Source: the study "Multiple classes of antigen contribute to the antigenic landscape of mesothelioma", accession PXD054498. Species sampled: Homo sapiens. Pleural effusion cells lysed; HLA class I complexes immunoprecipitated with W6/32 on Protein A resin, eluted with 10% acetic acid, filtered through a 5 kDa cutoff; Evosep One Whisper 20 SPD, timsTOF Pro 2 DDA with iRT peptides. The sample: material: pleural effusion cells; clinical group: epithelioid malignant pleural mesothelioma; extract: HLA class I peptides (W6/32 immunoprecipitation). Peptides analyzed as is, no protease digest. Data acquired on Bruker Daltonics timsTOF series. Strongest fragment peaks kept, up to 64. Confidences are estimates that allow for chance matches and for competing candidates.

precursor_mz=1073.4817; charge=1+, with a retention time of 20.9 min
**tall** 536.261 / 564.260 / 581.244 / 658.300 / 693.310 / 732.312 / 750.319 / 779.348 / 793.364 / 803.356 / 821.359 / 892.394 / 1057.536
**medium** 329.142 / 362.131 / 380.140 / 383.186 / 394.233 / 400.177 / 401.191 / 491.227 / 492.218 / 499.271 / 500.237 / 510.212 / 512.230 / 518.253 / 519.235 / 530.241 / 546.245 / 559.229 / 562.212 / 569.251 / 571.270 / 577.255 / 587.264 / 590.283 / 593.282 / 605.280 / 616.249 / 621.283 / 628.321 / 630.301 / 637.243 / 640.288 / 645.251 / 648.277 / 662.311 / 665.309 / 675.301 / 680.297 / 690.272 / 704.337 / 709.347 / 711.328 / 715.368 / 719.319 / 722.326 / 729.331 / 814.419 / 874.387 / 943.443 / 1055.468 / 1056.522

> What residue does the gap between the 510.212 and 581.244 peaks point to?
Difference 71.032, in line with alanine (A) (residue mass 71.037).

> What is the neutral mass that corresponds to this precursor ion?
1072.474 Da, obtained as 1 × (m/z − 1.00728).

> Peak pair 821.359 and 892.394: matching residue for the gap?
Gap 71.035: alanine (A), residue mass 71.037.

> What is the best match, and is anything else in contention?
YSELAEGAAY, probability 0.99

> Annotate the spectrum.
b8 at 821.36, b8-H2O at 803.36, b9 at 892.39, b7 at 750.32, y6 at 581.24, b7-H2O at 732.31, b6 at 693.31, a8 at 793.36, b5 at 564.26, a5 at 536.26, b3 at 380.14, y5 at 510.21, b5-H2O at 546.25, a7 at 722.33, a6 at 665.31, b9-H2O at 874.39, internal-AEGA at 329.14, precursor-H2O at 1055.47

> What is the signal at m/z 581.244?
mz=581.244; ion=y6; description=the last 6 residues (AEGAAY), charge 1+